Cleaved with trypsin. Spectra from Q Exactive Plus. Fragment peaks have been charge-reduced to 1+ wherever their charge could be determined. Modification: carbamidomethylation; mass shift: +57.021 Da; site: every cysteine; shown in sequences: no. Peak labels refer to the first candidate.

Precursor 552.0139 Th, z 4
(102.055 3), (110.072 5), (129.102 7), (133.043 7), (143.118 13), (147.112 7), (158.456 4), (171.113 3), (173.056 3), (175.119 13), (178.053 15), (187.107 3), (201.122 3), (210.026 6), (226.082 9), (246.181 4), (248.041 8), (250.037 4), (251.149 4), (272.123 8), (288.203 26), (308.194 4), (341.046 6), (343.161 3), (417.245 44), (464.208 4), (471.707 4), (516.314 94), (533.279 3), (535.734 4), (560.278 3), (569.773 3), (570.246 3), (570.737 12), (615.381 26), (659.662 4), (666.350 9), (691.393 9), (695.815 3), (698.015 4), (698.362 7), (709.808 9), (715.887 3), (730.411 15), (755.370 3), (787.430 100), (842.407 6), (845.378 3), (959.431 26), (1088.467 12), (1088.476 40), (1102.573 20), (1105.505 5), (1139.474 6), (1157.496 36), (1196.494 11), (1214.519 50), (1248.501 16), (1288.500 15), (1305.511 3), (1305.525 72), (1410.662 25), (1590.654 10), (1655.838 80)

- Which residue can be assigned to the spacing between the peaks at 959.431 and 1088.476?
  The two peaks differ by 129.045; this matches glutamate (E), residue mass 129.043.

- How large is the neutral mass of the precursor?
  Applying (m/z − 1.00728) × 4 yields 2204.026 Da.

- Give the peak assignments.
  m/z 102.055: Imm-E
m/z 110.072: Imm-H
m/z 133.043: Imm-C(cam)
m/z 143.118: internal GI-CO
m/z 171.113: internal GI
m/z 173.056: internal GD
m/z 175.119: y1
m/z 251.149: b2
m/z 272.123: internal GDV
m/z 288.203: y2
m/z 308.194: y5^2
m/z 343.161: internal GIGD
m/z 417.245: y3
m/z 471.707: b8-NH3^2
m/z 516.314: y4
m/z 535.734: b9-H2O^2
m/z 615.381: y5
m/z 709.808: b12^2
m/z 730.411: y6
m/z 787.430: y7
m/z 959.431: b8
m/z 1088.476: b9
m/z 1248.501: b10
m/z 1288.500: b11-NH3
m/z 1305.525: b11
m/z 1590.654: b14

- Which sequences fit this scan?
  LHVHDENNECGIGDVVEIR, high